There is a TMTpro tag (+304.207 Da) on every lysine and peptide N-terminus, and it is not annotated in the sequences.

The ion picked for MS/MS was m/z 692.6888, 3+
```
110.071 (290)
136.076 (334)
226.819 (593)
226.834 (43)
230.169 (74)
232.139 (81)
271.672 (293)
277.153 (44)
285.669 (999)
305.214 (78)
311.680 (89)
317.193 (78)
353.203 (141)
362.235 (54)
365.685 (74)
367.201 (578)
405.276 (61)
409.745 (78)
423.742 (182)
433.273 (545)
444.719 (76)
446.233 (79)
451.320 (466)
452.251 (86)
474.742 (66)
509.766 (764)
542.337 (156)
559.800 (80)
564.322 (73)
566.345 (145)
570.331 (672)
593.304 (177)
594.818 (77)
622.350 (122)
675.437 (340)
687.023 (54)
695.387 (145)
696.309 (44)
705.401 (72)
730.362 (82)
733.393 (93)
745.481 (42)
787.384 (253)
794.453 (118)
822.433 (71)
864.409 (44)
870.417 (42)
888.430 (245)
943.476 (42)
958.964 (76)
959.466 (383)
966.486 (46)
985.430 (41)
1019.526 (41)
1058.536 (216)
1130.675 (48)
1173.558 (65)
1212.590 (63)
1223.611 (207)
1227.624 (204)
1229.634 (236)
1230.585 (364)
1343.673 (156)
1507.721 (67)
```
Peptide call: GAHYLGDVATGHFEAAR
Confidence: very high, 99%
Calculated mass: 2075.0509 Da
Explained intensity: 63%
Cleavages seen: 14 of 16
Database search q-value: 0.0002
Precursor neutral mass: 2075.045 Da
Assigned peaks: 285.669 -> b3(2+), 509.766 -> b7(2+), 570.331 -> b3, 367.201 -> b4(2+), 433.273 -> b2, 959.466 -> y9, 1230.585 -> y12, 136.076 -> immonium Y, 110.071 -> immonium H, 787.384 -> y7, 888.430 -> y8, 1058.536 -> y10, 423.742 -> b5(2+), 593.304 -> y5, 1343.673 -> y13, 542.337 -> a3, 733.393 -> b4, 452.251 -> b6(2+), 730.362 -> y6, 446.233 -> y4, 305.214 -> tag ion, 317.193 -> y3, 594.818 -> b9(2+), 444.719 -> y8(2+), 365.685 -> y6(2+), 705.401 -> a4, 1173.558 -> y11, 405.276 -> a2, 362.235 -> b1, 277.153 -> int. YL, 870.417 -> y8-H2O

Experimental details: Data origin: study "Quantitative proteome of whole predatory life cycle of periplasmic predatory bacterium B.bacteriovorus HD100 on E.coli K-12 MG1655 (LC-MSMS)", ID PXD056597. Sample organism: Bdellovibrio bacteriovorus HD100. Experimental condition: strain: HD100 and K-12 MG1655; material: cell pellet; genotype: wild type; medium: Ca/HEPES buffer. Digest: trypsin. The mass spectrometer was Orbitrap Fusion Lumos.